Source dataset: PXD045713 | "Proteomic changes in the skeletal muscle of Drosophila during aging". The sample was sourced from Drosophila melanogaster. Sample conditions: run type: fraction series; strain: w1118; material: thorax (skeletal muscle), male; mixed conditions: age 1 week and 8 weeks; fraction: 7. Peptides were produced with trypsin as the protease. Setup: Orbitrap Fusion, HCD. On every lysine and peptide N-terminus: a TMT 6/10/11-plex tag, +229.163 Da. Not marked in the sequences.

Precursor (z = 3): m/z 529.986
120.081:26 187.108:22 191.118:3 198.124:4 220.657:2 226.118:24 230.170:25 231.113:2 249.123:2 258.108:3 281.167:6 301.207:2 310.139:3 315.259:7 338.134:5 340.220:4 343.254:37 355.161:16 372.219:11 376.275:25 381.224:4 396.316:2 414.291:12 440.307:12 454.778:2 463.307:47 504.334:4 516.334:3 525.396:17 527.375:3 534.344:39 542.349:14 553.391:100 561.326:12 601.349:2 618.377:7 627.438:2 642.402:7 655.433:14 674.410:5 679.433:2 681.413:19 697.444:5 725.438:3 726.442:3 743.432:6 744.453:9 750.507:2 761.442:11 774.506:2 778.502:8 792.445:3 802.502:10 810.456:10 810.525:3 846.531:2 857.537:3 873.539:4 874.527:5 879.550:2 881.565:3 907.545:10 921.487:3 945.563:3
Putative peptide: LPLPQEFASK
Estimated confidence: 99%
Runners-up: none
Share of listed intensity explained: 66%; Cleavages seen: 8 of 9; From protein: Nuclear pore complex protein Nup98-Nup96 (Nup98-96, Q9VCH5); Location: 1921-1930; Taxon: Drosophila melanogaster; Neutral mass: 1586.936 Da; Order not shown by the fragments: P4-Q5
Peak labels: 120.081 [immonium F]; 198.124 [internal PQ-CO]; 226.118 [internal PQ]; 230.170 [whole tag]; 258.108 [internal QE]; 315.259 [a1]; 343.254 [b1]; 355.161 [internal PQE]; 376.275 [y1]; 440.307 [b2]; 463.307 [y2]; 516.334 [y3-H2O]; 525.396 [a3]; 534.344 [y3]; 553.391 [b3]; 681.413 [y4]; 750.507 [a5]; 778.502 [b5]; 792.445 [y5-H2O]; 810.456 [y5]; 879.550 [a6]; 907.545 [b6]; 921.487 [y6-NH3]